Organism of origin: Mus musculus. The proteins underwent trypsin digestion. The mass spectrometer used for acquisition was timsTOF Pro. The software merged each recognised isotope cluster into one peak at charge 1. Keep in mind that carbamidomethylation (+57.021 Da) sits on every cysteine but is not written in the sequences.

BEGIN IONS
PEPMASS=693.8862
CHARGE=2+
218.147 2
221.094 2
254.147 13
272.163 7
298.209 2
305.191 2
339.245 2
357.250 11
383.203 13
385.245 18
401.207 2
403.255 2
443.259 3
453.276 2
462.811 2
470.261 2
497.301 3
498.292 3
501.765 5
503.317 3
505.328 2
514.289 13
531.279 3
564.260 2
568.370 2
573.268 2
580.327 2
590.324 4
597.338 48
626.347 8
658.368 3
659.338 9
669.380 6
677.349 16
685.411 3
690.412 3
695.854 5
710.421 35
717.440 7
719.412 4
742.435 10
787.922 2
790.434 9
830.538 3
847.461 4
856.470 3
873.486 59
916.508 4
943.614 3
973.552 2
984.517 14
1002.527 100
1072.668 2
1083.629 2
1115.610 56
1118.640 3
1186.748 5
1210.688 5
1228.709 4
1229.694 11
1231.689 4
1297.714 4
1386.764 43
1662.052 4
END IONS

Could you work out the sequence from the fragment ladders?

The precursor sits at m/z 693.8862 with charge 2+, so the neutral mass is 1385.758 Da.

The y ladder begins at 19.018 (water plus a proton) and is read from the C-terminus:
y 383.203: +364.185 = residues left unassigned
y 597.338: +214.135 = a gap consistent with L/I + T
y 710.421: +113.083 = L/I
y 873.486: +163.065 = Y
y 1002.527: +129.041 = E
y 1115.610: +113.083 = L/I
y 1228.709: +113.099 = L/I
End of the y ladder to MH+: 158.06 = a gap consistent with A + S, or G + T

b ladder (N-terminus first), start = proton (1.007):
b 272.163: +271.156 = residues left unassigned
b 385.245: +113.082 = L/I
b 514.289: +129.044 = E
b 677.349: +163.060 = Y
b 790.434: +113.085 = L/I
b 1231.689: +441.255 = residues left unassigned
From the final b ion to the full peptide (MH+, water subtracted): 137.07 = H

Across the two ladders, b 1231.689 to the complement of y 383.203: 227.12 = a gap consistent with A + R, or L/I + N, or Q + V

Putting the steps together: (158.06 Da)LLEYL(214.135 Da)(227.12 Da)H. This is not a full sequence. Any L could be I.

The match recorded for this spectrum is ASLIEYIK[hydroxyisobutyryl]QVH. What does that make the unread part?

Gap 158.06 -> AS (158.069)
Gap 214.135 -> K[hydroxyisobutyryl] (214.132)
Gap 227.12 -> QV (227.127)
Total: 1385.755 Da calculated, 1385.758 Da from the precursor.

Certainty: 90%
Annotated peaks: 254.147 b3-H2O, 272.163 b3, 357.250 a4, 383.203 y3, 385.245 b4, 501.765 y7^2, 514.289 b5, 597.338 y4, 658.368 y10^2, 659.338 b6-H2O, 677.349 b6, 710.421 y5, 790.434 b7, 873.486 y6, 984.517 y7-H2O, 1002.527 y7, 1115.610 y8, 1210.688 y9-H2O, 1228.709 y9, 1231.689 b10, 1297.714 y10-H2O, 1386.764 p